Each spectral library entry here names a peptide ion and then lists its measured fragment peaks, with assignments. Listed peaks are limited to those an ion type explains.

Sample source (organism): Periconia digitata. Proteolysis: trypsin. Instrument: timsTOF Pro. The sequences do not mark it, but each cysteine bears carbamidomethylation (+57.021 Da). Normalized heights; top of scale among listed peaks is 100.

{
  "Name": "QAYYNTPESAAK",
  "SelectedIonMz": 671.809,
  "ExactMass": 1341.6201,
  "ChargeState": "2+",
  "m_z": [289.183, 314.132, 363.163, 376.219, 490.730, 602.308, 703.355, 724.284, 741.309, 800.371, 817.402, 949.402, 963.430, 980.461, 1107.447, 1143.534, 1342.617],
  "i": [4, 5, 20, 15, 8, 98, 40, 11, 5, 10, 100, 7, 4, 74, 8, 43, 33],
  "ann": ["y3+", "internal-PES", "b3+", "y4+", "y9++", "y6+", "y7+", "b6-NH3+", "b6+", "y8-NH3+", "y8+", "b8-H2O+", "y9-NH3+", "y9+", "b10-H2O+", "y10+", "prec+"]
}
Probability: 99%